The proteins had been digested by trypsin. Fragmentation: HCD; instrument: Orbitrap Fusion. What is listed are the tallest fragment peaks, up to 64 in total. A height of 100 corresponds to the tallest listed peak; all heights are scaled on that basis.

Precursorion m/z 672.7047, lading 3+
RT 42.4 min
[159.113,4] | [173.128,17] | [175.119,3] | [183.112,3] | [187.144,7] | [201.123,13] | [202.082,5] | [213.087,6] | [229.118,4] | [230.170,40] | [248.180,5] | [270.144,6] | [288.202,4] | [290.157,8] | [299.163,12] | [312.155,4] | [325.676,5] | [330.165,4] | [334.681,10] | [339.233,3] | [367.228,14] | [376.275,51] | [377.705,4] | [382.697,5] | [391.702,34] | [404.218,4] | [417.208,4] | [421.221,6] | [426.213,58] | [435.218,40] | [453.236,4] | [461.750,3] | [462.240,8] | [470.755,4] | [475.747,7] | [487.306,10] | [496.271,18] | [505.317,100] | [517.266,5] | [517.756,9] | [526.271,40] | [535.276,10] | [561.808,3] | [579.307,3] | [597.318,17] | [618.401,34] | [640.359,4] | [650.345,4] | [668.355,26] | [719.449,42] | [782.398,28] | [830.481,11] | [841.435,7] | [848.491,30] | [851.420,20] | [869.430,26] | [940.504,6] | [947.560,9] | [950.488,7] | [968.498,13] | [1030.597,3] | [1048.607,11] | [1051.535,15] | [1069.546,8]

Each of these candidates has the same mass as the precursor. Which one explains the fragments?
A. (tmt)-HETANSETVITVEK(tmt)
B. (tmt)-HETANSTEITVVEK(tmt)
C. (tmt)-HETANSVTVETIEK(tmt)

C; (tmt)-HETANSVTVETIEK(tmt).

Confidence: 0.99
Fragment annotation:
y1 376.28
y2 505.32
y3 618.40
y4 719.45
y5 848.49
y6 947.56
y7 1048.61
b1 367.23
b2 496.27
b3 597.32
b3 2+ 299.16
b4 668.36
b4 2+ 334.68
b5 782.40
b5 2+ 391.70
b6 869.43
b6 2+ 435.22
b7 968.50
b8 1069.55
b8 2+ 535.28
y2-H2O 487.31
y5-H2O 830.48
y7-H2O 1030.60
b3-H2O 579.31
b3-H2O 2+ 290.16
b4-H2O 650.35
b4-H2O 2+ 325.68
b5-H2O 2+ 382.70
b6-H2O 851.42
b6-H2O 2+ 426.21
b7-H2O 950.49
b7-H2O 2+ 475.75
b8-H2O 1051.54
b8-H2O 2+ 526.27
a1 339.23
a4 640.36
a6 841.44
a7 940.50
internal VT-CO 173.13
internal VT-H2O 183.11
internal VT 201.12
internal NS 202.08
internal VE 229.12
internal TVE-H2O 312.16
internal TVE 330.17
whole tag 230.17